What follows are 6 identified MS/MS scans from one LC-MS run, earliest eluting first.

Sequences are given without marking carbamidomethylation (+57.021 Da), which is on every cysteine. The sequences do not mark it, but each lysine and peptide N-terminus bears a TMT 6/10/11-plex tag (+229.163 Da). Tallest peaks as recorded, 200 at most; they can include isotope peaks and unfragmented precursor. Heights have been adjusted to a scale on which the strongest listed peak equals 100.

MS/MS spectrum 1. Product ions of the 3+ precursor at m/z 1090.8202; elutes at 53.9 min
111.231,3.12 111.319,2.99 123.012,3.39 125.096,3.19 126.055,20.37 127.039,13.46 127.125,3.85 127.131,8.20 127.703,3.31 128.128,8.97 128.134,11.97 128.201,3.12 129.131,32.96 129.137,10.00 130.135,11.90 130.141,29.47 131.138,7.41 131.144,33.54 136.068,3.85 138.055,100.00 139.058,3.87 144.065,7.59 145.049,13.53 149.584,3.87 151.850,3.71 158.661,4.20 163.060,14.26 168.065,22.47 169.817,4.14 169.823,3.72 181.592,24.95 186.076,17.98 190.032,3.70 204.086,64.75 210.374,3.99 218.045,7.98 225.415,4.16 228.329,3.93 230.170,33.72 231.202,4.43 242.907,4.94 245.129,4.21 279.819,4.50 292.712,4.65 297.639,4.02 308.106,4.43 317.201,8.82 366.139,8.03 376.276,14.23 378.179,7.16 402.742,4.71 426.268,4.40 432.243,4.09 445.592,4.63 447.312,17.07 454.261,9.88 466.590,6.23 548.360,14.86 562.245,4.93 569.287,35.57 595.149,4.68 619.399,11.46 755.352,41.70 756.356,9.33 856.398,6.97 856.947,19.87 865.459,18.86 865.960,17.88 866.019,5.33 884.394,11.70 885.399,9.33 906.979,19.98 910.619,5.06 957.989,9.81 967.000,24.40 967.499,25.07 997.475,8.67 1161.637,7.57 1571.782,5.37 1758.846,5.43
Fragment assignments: [(376.276, "y(1) +K"), (447.312, "y(2) +A"), (548.360, "y(3) +T"), (619.399, "y(4) +A"), (1161.637, "y(9)"), (317.201, "b(1) +S"), (454.261, "b(2) +H"), (569.287, "b(3) +D"), (755.352, "b(5) +AD"), (378.179, "b(5)++"), (884.394, "b(6) +E"), (997.475, "b(7) +L"), (426.268, "a(2)"), (856.398, "a(6)"), (138.055, "ox HexNAc fragment"), (144.065, "ox HexNAc fragment"), (168.065, "ox HexNAc-2H2O"), (186.076, "ox HexNAc-H2O"), (204.086, "ox HexNAc"), (366.139, "ox HexHexNAc"), (865.459, "Y0++"), (967.000, "Y1++"), (230.170, "tag ion"), (127.125, "reporter"), (127.131, "reporter"), (128.128, "reporter"), (128.134, "reporter"), (129.131, "reporter"), (129.137, "reporter"), (130.135, "reporter"), (130.141, "reporter"), (131.138, "reporter"), (131.144, "reporter"), (139.058, "ox HexNAc fragment 13C"), (756.356, "b(5) 13C"), (865.960, "Y0++ 13C"), (885.399, "b(6) 13C"), (967.499, "Y1++ 13C")]
First choice: SHDADELN(+1540.53)ATAK [high, 90%]
Matched intensity: 72% | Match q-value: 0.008 | Measured neutral mass: 3269.439 Da

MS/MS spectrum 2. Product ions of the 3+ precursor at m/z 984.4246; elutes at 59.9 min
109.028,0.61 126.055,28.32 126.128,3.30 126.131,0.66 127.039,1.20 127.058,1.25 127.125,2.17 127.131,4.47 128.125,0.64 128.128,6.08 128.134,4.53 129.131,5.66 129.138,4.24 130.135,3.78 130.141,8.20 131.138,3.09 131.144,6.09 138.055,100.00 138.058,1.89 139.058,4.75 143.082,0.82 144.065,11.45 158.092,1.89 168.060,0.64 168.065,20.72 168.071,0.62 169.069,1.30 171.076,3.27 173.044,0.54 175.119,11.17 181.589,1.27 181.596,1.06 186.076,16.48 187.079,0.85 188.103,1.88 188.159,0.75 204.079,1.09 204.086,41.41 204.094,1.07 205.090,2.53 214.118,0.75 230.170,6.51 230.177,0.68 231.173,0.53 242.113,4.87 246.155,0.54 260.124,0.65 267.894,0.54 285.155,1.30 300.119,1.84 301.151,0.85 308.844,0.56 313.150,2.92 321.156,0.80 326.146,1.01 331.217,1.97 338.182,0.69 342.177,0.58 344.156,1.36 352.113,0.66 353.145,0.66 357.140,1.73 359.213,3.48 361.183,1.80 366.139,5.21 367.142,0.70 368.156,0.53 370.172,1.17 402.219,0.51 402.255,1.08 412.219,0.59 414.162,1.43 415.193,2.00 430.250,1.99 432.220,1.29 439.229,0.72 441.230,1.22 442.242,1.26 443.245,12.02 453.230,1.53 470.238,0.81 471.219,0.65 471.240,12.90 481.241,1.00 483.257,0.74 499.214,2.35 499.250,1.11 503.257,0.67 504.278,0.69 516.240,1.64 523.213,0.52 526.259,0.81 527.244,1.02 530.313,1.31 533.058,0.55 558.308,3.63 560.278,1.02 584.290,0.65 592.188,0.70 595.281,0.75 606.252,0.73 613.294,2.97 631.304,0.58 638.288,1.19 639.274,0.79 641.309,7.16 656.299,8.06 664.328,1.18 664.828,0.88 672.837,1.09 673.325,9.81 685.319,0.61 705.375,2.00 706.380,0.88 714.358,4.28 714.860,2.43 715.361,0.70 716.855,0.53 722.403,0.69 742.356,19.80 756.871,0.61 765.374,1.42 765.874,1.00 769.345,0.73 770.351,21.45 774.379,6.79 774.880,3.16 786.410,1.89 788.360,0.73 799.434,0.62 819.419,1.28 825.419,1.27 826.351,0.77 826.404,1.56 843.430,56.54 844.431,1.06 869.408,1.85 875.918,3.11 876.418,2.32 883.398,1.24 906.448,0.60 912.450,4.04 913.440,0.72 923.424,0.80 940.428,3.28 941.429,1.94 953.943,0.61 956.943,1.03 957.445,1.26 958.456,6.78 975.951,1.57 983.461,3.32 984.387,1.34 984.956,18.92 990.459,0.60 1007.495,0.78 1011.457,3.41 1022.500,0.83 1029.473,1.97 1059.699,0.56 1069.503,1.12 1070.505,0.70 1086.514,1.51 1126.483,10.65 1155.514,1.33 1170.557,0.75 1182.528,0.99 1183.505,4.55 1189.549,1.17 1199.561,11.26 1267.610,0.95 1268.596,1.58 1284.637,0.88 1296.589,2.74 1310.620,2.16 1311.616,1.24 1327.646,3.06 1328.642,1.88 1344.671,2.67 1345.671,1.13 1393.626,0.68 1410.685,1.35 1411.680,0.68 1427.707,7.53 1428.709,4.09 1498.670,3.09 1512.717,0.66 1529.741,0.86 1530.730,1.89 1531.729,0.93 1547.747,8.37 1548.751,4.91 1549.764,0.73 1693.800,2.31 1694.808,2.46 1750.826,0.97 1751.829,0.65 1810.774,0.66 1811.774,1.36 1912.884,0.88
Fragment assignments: [(175.119, "y(1) +R"), (359.213, "b(1) +E"), (430.250, "b(2) +A"), (558.308, "b(3) +Q"), (705.375, "b(4) +F"), (819.419, "b(5) +N"), (158.092, "y(1)-NH3"), (770.351, "y(6)-NH3"), (331.217, "a(1)"), (402.255, "a(2)"), (530.313, "a(3)"), (138.055, "ox HexNAc fragment"), (144.065, "ox HexNAc fragment"), (168.065, "ox HexNAc-2H2O"), (186.076, "ox HexNAc-H2O"), (204.086, "ox HexNAc"), (366.139, "ox HexHexNAc"), (672.837, "Y0++"), (774.379, "Y1++"), (875.918, "Y2++"), (956.943, "Y3++"), (1344.671, "Y0"), (1547.747, "Y1"), (1693.800, "Y1+Fuc"), (230.170, "tag ion"), (126.128, "reporter"), (126.131, "reporter"), (127.125, "reporter"), (127.131, "reporter"), (128.125, "reporter"), (128.128, "reporter"), (128.134, "reporter"), (129.131, "reporter"), (129.138, "reporter"), (130.135, "reporter"), (130.141, "reporter"), (131.138, "reporter"), (131.144, "reporter"), (139.058, "ox HexNAc fragment 13C"), (169.069, "ox HexNAc-2H2O 13C"), (187.079, "ox HexNAc-H2O 13C"), (205.090, "ox HexNAc 13C"), (231.173, "tag ion 13C"), (367.142, "ox HexHexNAc 13C"), (706.380, "b(4) 13C"), (774.880, "Y1++ 13C"), (876.418, "Y2++ 13C"), (957.445, "Y3++ 13C"), (1345.671, "Y0 13C"), (1548.751, "Y1 13C"), (1549.764, "Y1 13C2"), (1694.808, "Y1+Fuc 13C")]
First choice: EAQFN(+1606.59)STYR [high, 90%]
Matched intensity: 48% | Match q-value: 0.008 | Measured neutral mass: 2950.252 Da

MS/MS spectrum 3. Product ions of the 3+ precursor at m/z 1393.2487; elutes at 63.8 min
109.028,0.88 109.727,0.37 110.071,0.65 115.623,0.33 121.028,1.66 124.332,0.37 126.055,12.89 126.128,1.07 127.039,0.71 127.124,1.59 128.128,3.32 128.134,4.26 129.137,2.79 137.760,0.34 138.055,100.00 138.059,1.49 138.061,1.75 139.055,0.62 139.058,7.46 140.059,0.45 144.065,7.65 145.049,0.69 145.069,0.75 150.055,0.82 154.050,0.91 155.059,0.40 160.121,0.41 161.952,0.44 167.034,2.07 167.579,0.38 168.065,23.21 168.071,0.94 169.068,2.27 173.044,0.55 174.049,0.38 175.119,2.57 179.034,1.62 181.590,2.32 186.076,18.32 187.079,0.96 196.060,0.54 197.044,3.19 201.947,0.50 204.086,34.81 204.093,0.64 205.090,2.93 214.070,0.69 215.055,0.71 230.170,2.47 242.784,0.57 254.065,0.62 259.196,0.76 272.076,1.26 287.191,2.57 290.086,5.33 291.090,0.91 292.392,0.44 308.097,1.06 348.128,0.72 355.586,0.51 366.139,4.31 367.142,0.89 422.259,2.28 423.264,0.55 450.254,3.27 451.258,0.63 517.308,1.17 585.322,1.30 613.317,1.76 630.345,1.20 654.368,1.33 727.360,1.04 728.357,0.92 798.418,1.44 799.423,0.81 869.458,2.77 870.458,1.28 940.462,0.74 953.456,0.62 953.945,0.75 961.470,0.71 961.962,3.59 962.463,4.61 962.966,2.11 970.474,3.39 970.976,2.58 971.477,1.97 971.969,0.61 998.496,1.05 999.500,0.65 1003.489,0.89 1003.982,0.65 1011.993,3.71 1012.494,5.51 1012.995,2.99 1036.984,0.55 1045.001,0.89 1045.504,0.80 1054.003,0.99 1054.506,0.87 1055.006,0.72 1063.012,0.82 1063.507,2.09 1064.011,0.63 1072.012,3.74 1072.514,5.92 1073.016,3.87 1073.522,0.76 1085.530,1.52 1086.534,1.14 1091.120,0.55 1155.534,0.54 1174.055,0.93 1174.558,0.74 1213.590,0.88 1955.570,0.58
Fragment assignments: [(175.119, "y(1) +R"), (517.308, "y(4) +TLQ"), (654.368, "y(5) +H"), (798.418, "y(7) +GS"), (869.458, "y(8) +A"), (998.496, "y(9) +E"), (1085.530, "y(10) +S"), (287.191, "b(1) +G"), (450.254, "b(2) +Y"), (613.317, "b(3) +Y"), (727.360, "b(4) +N"), (422.259, "a(2)"), (585.322, "a(3)"), (138.055, "ox HexNAc fragment"), (144.065, "ox HexNAc fragment"), (168.065, "ox HexNAc-2H2O"), (186.076, "ox HexNAc-H2O"), (204.086, "ox HexNAc"), (290.086, "ox NeuGc-H2O"), (308.097, "ox NeuGc"), (366.139, "ox HexHexNAc"), (970.474, "Y0++"), (1072.012, "Y1++"), (230.170, "tag ion"), (126.128, "reporter"), (127.124, "reporter"), (128.128, "reporter"), (128.134, "reporter"), (129.137, "reporter"), (145.069, "ox HexNAc fragment 13C"), (169.068, "ox HexNAc-2H2O 13C"), (187.079, "ox HexNAc-H2O 13C"), (205.090, "ox HexNAc 13C"), (291.090, "ox NeuGc-H2O 13C"), (367.142, "ox HexHexNAc 13C"), (423.264, "a(2) 13C"), (451.258, "b(2) 13C"), (728.357, "b(4) 13C"), (799.423, "y(7) 13C"), (870.458, "y(8) 13C"), (970.976, "Y0++ 13C"), (971.477, "Y0++ 13C2"), (999.500, "y(9) 13C"), (1072.514, "Y1++ 13C"), (1073.016, "Y1++ 13C2"), (1073.522, "Y1++ 13C3"), (1086.534, "y(10) 13C")]
First choice: GYYN(+2236.76)QSEAGSHTLQR selected as M+1 [high, 90%]
Matched intensity: 74% | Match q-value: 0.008 | Measured neutral mass: 4176.724 Da (M+1 peak)

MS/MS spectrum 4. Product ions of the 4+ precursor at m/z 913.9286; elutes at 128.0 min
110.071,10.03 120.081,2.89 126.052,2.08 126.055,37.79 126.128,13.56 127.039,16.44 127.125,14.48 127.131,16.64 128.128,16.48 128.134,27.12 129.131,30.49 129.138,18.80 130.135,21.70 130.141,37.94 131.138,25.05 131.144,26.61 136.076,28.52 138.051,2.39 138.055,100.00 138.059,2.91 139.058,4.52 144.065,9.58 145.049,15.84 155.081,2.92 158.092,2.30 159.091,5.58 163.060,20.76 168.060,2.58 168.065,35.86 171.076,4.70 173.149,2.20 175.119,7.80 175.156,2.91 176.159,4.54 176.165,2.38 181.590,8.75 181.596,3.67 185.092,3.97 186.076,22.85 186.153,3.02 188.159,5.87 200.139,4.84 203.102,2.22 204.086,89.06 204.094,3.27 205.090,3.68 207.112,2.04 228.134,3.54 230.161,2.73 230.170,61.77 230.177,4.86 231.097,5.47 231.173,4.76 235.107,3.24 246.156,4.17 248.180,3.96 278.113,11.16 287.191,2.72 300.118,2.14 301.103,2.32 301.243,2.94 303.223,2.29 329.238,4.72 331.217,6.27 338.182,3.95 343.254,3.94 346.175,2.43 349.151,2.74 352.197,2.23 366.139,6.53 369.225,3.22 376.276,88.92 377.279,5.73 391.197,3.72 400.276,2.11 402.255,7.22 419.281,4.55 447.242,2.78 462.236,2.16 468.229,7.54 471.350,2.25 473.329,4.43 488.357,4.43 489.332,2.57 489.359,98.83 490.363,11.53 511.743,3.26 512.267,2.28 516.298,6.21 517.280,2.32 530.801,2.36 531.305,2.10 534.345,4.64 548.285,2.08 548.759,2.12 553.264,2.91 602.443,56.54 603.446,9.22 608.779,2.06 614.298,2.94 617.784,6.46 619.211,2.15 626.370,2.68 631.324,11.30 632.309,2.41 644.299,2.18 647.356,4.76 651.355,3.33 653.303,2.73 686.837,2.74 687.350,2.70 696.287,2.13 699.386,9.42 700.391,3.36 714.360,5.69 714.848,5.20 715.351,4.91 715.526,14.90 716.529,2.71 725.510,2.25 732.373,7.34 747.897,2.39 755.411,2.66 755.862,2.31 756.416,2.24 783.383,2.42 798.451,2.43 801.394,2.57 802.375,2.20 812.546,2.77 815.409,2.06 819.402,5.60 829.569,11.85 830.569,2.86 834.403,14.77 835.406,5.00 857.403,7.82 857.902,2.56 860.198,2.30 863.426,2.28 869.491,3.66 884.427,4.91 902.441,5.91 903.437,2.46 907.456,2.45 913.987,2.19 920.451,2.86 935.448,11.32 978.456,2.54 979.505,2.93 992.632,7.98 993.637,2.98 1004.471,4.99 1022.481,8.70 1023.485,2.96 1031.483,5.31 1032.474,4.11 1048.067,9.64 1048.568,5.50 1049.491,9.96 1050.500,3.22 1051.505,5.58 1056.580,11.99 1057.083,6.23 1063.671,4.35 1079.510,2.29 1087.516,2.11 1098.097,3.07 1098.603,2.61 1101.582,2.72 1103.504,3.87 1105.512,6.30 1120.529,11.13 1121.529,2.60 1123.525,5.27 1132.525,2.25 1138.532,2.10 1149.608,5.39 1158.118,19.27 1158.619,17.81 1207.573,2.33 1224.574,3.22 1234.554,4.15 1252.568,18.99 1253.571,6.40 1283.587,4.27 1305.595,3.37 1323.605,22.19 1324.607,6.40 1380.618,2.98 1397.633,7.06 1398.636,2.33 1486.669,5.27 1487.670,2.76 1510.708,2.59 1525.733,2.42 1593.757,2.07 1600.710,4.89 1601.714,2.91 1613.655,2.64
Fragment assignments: [(376.276, "y(1) +K"), (489.359, "y(2) +L"), (602.443, "y(3) +L"), (715.526, "y(4) +L"), (829.569, "y(5) +N"), (992.632, "y(6) +Y"), (1063.671, "y(7) +A"), (331.217, "b(1) +T"), (402.255, "b(2) +A"), (516.298, "b(3) +N"), (631.324, "b(4) +D"), (732.373, "b(5) +T"), (819.402, "b(6) +S"), (920.451, "b(7) +T"), (1049.491, "b(8) +E"), (1120.529, "b(9) +A"), (1283.587, "b(10) +Y"), (1397.633, "b(11) +N"), (471.350, "y(2)-H2O"), (812.546, "y(5)-NH3"), (614.298, "b(4)-NH3"), (714.360, "b(5)-H2O"), (902.441, "b(7)-H2O"), (1031.483, "b(8)-H2O"), (1103.504, "b(9)-NH3"), (1380.618, "b(11)-NH3"), (138.055, "ox HexNAc fragment"), (144.065, "ox HexNAc fragment"), (168.065, "ox HexNAc-2H2O"), (186.076, "ox HexNAc-H2O"), (204.086, "ox HexNAc"), (366.139, "ox HexHexNAc"), (1056.580, "Y0++"), (1158.118, "Y1++"), (200.139, "internal NL-CO"), (203.102, "internal TE-CO"), (207.112, "internal AY-CO"), (228.134, "internal NL"), (231.097, "internal TE"), (235.107, "internal AY"), (278.113, "internal YN"), (349.151, "internal AYN"), (391.197, "internal YNL"), (462.236, "internal AYNL"), (136.076, "imm(Y)"), (230.170, "tag ion"), (126.128, "reporter"), (127.125, "reporter"), (127.131, "reporter"), (128.128, "reporter"), (128.134, "reporter"), (129.131, "reporter"), (129.138, "reporter"), (130.135, "reporter"), (130.141, "reporter"), (131.138, "reporter"), (131.144, "reporter"), (139.058, "ox HexNAc fragment 13C"), (205.090, "ox HexNAc 13C"), (231.173, "tag ion 13C"), (377.279, "y(1) 13C"), (490.363, "y(2) 13C"), (603.446, "y(3) 13C"), (716.529, "y(4) 13C"), (830.569, "y(5) 13C"), (903.437, "b(7)-H2O 13C"), (993.637, "y(6) 13C"), (1050.500, "b(8) 13C"), (1057.083, "Y0++ 13C"), (1121.529, "b(9) 13C"), (1158.619, "Y1++ 13C"), (1398.636, "b(11) 13C")]
First choice: TAN(+1540.53)DTSTEAYNLLLK [high, 90%]
Matched intensity: 66% | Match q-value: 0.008 | Measured neutral mass: 3651.685 Da

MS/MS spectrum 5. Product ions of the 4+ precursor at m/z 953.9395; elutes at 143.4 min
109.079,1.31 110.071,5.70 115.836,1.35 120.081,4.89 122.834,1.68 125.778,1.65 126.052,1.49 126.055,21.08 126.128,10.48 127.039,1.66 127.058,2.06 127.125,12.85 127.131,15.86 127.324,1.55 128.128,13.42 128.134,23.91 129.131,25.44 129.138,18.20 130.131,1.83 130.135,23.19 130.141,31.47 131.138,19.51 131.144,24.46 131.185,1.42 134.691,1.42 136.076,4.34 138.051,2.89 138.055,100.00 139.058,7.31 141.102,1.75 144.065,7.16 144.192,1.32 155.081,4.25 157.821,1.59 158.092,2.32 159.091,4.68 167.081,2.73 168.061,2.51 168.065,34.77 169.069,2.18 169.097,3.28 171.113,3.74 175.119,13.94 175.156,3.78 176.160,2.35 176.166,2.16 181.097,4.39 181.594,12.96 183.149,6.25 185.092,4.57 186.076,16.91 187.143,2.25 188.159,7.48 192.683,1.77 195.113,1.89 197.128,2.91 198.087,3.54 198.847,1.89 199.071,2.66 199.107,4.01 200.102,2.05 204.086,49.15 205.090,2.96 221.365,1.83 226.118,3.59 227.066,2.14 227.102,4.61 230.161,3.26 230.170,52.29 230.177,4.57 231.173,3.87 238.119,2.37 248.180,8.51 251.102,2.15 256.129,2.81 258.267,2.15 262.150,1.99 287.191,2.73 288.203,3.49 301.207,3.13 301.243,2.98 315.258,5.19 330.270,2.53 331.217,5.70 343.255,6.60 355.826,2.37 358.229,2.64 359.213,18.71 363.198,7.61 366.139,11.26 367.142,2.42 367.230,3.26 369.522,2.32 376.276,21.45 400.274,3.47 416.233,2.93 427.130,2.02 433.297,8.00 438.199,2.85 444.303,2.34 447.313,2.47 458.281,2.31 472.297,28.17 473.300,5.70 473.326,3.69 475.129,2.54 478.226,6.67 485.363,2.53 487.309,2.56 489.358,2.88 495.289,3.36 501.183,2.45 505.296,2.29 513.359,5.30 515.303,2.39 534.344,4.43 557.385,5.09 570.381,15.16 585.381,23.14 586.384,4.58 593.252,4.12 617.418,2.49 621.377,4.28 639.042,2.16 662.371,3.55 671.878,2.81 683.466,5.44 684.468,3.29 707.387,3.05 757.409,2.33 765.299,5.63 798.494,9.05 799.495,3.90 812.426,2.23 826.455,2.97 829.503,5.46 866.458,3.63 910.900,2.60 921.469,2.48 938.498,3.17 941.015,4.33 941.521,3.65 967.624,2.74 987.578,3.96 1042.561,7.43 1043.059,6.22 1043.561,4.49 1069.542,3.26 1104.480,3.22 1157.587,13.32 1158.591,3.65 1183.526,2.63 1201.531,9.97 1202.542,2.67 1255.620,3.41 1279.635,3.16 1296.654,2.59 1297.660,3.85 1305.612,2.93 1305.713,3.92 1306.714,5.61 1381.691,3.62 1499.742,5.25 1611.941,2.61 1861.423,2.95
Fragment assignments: [(376.276, "y(1) +K"), (433.297, "y(2) +G"), (534.344, "y(3) +T"), (621.377, "y(4) +S"), (866.458, "y(6) +MN"), (1296.654, "y(9) +PFW"), (359.213, "b(1) +E"), (472.297, "b(2) +L"), (585.381, "b(3) +L"), (829.503, "b(5) +PF"), (1279.635, "y(9)-NH3"), (331.217, "a(1)"), (557.385, "a(3)"), (138.055, "ox HexNAc fragment"), (144.065, "ox HexNAc fragment"), (168.065, "ox HexNAc-2H2O"), (186.076, "ox HexNAc-H2O"), (204.086, "ox HexNAc"), (366.139, "ox HexHexNAc"), (941.015, "Y0++"), (1042.561, "Y1++"), (120.081, "imm(F)"), (159.091, "imm(W)"), (230.170, "tag ion"), (126.128, "reporter"), (127.125, "reporter"), (127.131, "reporter"), (128.128, "reporter"), (128.134, "reporter"), (129.131, "reporter"), (129.138, "reporter"), (130.131, "reporter"), (130.135, "reporter"), (130.141, "reporter"), (131.138, "reporter"), (131.144, "reporter"), (139.058, "ox HexNAc fragment 13C"), (169.069, "ox HexNAc-2H2O 13C"), (205.090, "ox HexNAc 13C"), (231.173, "tag ion 13C"), (367.142, "ox HexHexNAc 13C"), (473.300, "b(2) 13C"), (586.384, "b(3) 13C"), (941.521, "Y0++ 13C"), (1043.059, "Y1++ 13C"), (1043.561, "Y1++ 13C2"), (1297.660, "y(9) 13C")]
First choice: ELLPFWMNSTGK carrying about 1931 Da of N-glycan of unsettled composition, taking the precursor as the M+1 isotope peak [high, 90%]
Measured neutral mass: 3811.729 Da

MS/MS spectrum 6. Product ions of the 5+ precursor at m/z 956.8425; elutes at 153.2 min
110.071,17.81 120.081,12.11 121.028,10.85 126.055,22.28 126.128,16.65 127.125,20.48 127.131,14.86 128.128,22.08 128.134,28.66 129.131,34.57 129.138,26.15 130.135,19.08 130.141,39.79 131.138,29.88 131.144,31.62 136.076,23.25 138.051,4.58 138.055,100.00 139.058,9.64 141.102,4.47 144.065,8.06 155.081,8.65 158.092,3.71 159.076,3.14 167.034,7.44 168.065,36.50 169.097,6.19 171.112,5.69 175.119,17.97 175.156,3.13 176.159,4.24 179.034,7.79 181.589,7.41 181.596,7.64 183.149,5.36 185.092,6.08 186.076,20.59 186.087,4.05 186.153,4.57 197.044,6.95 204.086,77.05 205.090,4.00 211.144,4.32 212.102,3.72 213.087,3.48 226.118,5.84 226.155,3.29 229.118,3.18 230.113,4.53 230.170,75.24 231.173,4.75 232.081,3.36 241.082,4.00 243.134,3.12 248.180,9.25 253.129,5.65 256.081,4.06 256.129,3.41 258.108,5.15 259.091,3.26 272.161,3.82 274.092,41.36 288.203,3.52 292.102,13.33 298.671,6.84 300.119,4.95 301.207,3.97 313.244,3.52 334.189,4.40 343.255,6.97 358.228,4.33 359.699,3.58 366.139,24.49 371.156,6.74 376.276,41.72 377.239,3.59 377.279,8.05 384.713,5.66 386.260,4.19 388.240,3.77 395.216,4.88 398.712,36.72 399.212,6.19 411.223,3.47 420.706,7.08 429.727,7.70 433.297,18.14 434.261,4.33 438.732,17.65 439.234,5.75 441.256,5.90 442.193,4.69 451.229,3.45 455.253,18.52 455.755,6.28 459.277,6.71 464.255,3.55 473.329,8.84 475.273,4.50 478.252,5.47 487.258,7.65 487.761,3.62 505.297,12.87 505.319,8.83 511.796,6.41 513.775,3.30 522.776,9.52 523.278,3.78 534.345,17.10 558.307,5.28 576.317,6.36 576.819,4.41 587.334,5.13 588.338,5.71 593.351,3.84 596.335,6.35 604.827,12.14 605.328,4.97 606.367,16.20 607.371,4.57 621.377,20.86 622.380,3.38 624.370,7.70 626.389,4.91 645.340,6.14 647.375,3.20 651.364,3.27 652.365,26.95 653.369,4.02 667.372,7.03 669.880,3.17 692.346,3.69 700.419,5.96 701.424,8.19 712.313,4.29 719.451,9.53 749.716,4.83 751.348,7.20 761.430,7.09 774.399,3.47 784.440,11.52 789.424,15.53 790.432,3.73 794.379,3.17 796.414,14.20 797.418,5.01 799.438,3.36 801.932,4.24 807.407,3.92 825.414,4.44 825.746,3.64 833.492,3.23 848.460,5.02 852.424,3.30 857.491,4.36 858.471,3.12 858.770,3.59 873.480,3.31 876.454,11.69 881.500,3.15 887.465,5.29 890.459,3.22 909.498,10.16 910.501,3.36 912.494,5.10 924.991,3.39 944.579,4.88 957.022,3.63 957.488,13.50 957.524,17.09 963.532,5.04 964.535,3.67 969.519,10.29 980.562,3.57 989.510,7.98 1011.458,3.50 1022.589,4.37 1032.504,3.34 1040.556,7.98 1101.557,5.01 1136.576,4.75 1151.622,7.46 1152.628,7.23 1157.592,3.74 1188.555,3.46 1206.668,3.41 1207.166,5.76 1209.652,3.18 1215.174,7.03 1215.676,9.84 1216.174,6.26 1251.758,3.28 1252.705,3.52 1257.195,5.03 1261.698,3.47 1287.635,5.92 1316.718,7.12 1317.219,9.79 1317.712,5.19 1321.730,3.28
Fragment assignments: [(376.276, "y(1) +K"), (505.319, "y(2) +E"), (606.367, "y(3) +T"), (719.451, "y(4) +L"), (459.277, "b(3) +GAT"), (596.335, "b(4) +H"), (298.671, "b(4)++"), (667.372, "b(5) +A"), (334.189, "b(5)++"), (796.414, "b(6) +E"), (398.712, "b(6)++"), (909.498, "b(7) +I"), (455.253, "b(7)++"), (1022.589, "b(8) +L"), (511.796, "b(8)++"), (1151.622, "b(9) +E"), (576.317, "b(9)++"), (604.827, "b(10)++ +G"), (912.494, "b(15)++"), (963.532, "y(6)-NH3"), (652.365, "b(11)-H2O++"), (881.500, "a(7)"), (138.055, "ox HexNAc fragment"), (144.065, "ox HexNAc fragment"), (168.065, "ox HexNAc-2H2O"), (186.076, "ox HexNAc-H2O"), (204.086, "ox HexNAc"), (366.139, "ox HexHexNAc"), (1215.174, "Y0++"), (1316.718, "Y1++"), (171.112, "internal GL"), (243.134, "internal EI"), (451.229, "internal HAEI"), (110.071, "imm(H)"), (120.081, "imm(F)"), (230.170, "tag ion"), (126.128, "reporter"), (127.125, "reporter"), (127.131, "reporter"), (128.128, "reporter"), (128.134, "reporter"), (129.131, "reporter"), (129.138, "reporter"), (130.135, "reporter"), (130.141, "reporter"), (131.138, "reporter"), (131.144, "reporter"), (139.058, "ox HexNAc fragment 13C"), (205.090, "ox HexNAc 13C"), (231.173, "tag ion 13C"), (377.279, "y(1) 13C"), (399.212, "b(6)++ 13C"), (455.755, "b(7)++ 13C"), (576.819, "b(9)++ 13C"), (605.328, "b(10)++ 13C"), (607.371, "y(3) 13C"), (797.418, "b(6) 13C"), (910.501, "b(7) 13C"), (964.535, "y(6)-NH3 13C"), (1152.628, "b(9) 13C"), (1215.676, "Y0++ 13C"), (1216.174, "Y0++ 13C2"), (1317.219, "Y1++ 13C"), (1317.712, "Y1++ 13C2")]
First choice: GATHAEILEGLQFNLTEK carrying about 2351 Da of N-glycan of unsettled composition [high, 90%]
Measured neutral mass: 4779.176 Da

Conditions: Sample from Sus scrofa domesticus. Proteins were proteolysed with trypsin. Fragmentation by HCD; spectra measured on Orbitrap Fusion Lumos.